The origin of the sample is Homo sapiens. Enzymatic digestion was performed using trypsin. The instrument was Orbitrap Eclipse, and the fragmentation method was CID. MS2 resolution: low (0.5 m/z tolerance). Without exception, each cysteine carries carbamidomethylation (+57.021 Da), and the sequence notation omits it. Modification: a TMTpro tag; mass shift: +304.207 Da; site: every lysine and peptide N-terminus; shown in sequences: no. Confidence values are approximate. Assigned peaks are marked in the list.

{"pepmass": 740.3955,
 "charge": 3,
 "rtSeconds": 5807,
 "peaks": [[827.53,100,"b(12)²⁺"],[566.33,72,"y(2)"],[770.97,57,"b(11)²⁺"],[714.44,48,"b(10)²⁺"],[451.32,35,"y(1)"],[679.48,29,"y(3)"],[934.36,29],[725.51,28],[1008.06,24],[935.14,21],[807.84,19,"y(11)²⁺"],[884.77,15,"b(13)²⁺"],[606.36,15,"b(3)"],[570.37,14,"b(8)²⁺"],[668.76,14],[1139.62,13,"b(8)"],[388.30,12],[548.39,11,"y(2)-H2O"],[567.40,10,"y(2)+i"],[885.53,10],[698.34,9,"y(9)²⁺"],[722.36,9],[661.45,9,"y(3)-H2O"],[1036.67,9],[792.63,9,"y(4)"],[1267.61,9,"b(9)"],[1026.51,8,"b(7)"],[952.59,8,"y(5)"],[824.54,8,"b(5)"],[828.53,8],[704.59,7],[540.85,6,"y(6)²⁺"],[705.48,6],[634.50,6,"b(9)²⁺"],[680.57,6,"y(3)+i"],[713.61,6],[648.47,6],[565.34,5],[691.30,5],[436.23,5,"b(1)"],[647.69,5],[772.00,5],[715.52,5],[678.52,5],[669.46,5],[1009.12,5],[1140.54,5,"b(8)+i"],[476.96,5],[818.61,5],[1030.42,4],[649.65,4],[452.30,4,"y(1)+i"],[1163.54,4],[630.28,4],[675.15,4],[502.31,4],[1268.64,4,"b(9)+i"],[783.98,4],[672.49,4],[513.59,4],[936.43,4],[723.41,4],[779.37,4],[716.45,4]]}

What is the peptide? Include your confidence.
1) MGISMSDIQCLLDK - 0.99

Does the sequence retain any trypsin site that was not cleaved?
Missed sites: 0.

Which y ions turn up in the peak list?
y1, y2, y3, y4, y5, y6, y9 and y11.

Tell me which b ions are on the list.
b1, b3, b5, b7, b8, b9, b10, b11, b12 and b13.